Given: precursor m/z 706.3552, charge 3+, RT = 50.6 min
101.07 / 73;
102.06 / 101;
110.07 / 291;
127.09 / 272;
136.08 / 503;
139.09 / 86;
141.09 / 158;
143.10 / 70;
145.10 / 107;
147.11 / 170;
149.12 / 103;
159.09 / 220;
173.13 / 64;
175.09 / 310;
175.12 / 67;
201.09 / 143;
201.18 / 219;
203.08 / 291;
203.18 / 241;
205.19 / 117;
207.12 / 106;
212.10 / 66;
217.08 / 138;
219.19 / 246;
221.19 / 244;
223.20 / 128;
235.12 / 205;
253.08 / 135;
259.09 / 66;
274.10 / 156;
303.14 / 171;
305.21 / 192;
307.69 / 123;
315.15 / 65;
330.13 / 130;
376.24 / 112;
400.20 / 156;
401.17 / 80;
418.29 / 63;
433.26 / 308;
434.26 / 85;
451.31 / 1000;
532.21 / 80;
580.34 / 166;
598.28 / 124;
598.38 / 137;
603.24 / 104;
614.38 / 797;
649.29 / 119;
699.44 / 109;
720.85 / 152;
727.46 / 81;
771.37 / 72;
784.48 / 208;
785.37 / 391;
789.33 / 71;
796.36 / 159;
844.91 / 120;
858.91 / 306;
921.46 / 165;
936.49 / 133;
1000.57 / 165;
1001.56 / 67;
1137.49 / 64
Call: AMAEEAWQTVSEGLYK[+304.2054]
ID confidence: near certain, 99%
Molecular formula: C87[13C]7H145N22[15N]O30S; Monoisotopic mass: 2116.0454 Da; Intensity explained: 40%; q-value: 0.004; From protein: Angiotensin-converting enzyme (C7M84_002895, A0A3R7PPB7)
Explained peaks: 101.07 is Imm-Q; 102.06 is Imm-E; 136.08 is Imm-Y; 159.09 is Imm-W; 175.09 is a2; 203.08 is b2; 274.10 is SEG internal; 307.69 is y2++; 330.13 is AEE internal; 401.17 is AEEA internal; 451.31 is y1; 532.21 is b5; 603.24 is b6; 614.38 is y2; 727.46 is y3; 784.48 is y4; 789.33 is b7; 1000.57 is y6

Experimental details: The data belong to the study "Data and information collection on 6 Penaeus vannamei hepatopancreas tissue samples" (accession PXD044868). Species: Penaeus vannamei. Experimental condition: material: hepatopancreas; treatment: white spot syndrome virus infection; time: 12 h post infection. Enzyme used for proteolysis: trypsin. Source instrument: Q Exactive HF.